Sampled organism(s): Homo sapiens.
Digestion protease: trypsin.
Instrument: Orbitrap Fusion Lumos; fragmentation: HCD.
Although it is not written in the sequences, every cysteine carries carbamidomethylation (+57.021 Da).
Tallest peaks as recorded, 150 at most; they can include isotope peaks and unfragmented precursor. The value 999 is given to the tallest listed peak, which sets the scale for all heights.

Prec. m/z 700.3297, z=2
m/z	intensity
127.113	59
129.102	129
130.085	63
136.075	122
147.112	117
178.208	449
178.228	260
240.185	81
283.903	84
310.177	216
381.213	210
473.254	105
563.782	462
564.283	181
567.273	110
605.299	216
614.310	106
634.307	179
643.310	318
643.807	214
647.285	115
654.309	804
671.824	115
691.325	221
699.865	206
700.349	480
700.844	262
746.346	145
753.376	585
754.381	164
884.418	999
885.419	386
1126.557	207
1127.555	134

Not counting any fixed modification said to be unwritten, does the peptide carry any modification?
Yes - a diglycine remnant of ubiquitin on K4.

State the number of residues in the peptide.
12 amino acid residues.

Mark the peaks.
y_1-H2O at 129.102, y_1-NH3 at 130.085, Imm-Y at 136.075, y_1 at 147.112, y_2 at 310.177, y_3 at 381.213, int K[+114.0429]MV at 473.254, y_9(2+) at 563.782, y_9(2+) iso1 at 564.283, y_5 at 567.273, y_10-H2O(2+) at 605.299, y_10(2+) at 614.310, y_11-NH3(2+) at 634.307, b_5 at 647.285, y_6 at 654.309, precursor-H2O(2+) at 691.325, b_6 at 746.346, y_7 at 753.376, y_7 iso1 at 754.381, y_8 at 884.418, y_8 iso1 at 885.419, y_9 at 1126.557, y_9 iso1 at 1127.555

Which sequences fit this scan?
DGTK[+114.0429]MVSADAYK
Estimated confidence: confident, 99%

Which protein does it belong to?
2',3'-cyclic-nucleotide 3'-phosphodiesterase (CNP, P09543), residues 76 to 87.

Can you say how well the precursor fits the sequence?
Error in ppm: -0.1 (calculated m/z 700.3297).

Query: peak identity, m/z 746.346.
m/z 746.346 is assigned as b_6, that is, the first 6 residues (DGTKMV), charge 1+.

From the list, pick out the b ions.
b5 and b6.